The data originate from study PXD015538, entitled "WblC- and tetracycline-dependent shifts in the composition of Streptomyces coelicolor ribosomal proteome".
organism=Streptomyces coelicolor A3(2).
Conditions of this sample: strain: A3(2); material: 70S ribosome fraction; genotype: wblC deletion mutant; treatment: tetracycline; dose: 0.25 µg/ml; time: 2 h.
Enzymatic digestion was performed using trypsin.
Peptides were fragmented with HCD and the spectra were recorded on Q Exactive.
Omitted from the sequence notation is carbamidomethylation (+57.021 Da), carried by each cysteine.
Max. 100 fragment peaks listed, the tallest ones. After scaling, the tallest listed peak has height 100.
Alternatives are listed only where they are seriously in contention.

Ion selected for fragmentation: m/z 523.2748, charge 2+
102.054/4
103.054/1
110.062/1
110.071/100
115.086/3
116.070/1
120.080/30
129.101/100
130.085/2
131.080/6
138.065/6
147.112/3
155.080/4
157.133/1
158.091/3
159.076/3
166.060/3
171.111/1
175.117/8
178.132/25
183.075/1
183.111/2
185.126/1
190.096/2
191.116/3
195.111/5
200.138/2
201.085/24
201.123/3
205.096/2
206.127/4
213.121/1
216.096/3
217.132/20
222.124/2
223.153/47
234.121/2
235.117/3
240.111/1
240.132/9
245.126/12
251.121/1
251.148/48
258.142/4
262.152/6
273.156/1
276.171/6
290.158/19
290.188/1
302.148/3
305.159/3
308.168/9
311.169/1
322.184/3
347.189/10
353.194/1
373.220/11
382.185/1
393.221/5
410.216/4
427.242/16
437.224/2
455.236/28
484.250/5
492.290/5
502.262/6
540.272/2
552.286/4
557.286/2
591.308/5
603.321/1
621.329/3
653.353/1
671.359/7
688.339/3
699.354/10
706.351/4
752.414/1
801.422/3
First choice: HLGFPFKEA - near certain
Molecular formula: C51H72N12O12
Precursor mass error: -4.0 ppm
Cleavages seen: 5 of 8
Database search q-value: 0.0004
From protein: Large ribosomal subunit protein uL5 (rplE, Q9L0C8)
Taxon: Streptomyces coelicolor
Residues the ladder does not order: H1-L2, K7-A9
Ions assigned:
- imm(E), 102.054
- imm(H), 110.071
- imm(F), 120.080
- int. LG, 171.111
- y2-H2O, 201.085
- int. GF, 205.096
- int. FP-CO, 217.132
- a2, 223.153
- int. KE-H2O, 240.132
- int. FP, 245.126
- b2, 251.148
- int. KE, 258.142
- b3-H2O, 290.158
- int. GFP, 302.148
- b3, 308.168
- y3, 347.189
- int. PFK, 373.220
- a4, 427.242
- b4-H2O, 437.224
- b4, 455.236
- int. PFKE, 502.262
- b5, 552.286
- y5, 591.308
- a6, 671.359
- b6, 699.354